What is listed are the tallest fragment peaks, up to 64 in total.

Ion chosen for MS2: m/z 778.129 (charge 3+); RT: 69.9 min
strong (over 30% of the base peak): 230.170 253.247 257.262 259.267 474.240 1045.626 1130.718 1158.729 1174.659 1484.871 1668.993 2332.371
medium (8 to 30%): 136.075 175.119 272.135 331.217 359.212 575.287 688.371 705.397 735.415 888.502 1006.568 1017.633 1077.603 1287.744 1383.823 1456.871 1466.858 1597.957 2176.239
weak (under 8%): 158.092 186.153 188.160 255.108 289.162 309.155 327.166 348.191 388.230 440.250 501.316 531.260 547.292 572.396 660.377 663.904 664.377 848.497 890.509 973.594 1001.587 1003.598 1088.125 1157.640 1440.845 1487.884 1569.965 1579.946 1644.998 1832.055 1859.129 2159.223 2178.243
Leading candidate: [TMT6plex]-EDTIK[TMT6plex]LPAGTIAYLVNR (confidence 99%)
Formula: C100[13C]8H180N24[15N]2O30; Calculated monoisotopic mass: 2331.3568 Da; Cleavages seen: 16 of 16; Species: Pisum sativum; Neutral mass: 2331.365 Da; Residues the ladder does not order: none
Annotated peaks: 1174.66: y11, 1045.63: b5, 230.17: cleaved tag, 474.24: b2, 1484.87: b10, 2332.37: prec, 1668.99: b12, 575.29: b3, 1017.63: a5, 175.12: y1, 1383.82: b9, 1466.86: b10-H2O, 1597.96: b11, 1287.74: y12, 688.37: b4, 1006.57: y9, 136.08: imm Y, 1456.87: a10, 359.21: b1, 331.22: a1, 1077.60: y10, 735.42: y6, 272.14: y2-NH3, 1832.06: b13, 848.50: y7, 660.38: a4, 1569.97: a11, 1579.95: b11-H2O, 348.19: IAY internal, 1645.00: y13, 501.32: y4, 663.90: b8(2+), 327.17: PAGT internal, 289.16: y2, 1859.13: y15, 547.29: a3, 572.40: TIK[TMT6plex] internal, 388.23: y3, 1157.64: y11-NH3, 440.25: PAGTI internal, 158.09: y1-NH3, 664.38: y5

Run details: Taxonomy: Lathyrus oleraceus subsp. oleraceus. Protein isolate from pea seeds, TMT labelling, fractionation into 8 fractions per plex, LC-MS/MS on Q Exactive. The sample: material: seed protein isolate. Enzymatic digestion was performed using trypsin. MS/MS acquired on Q Exactive.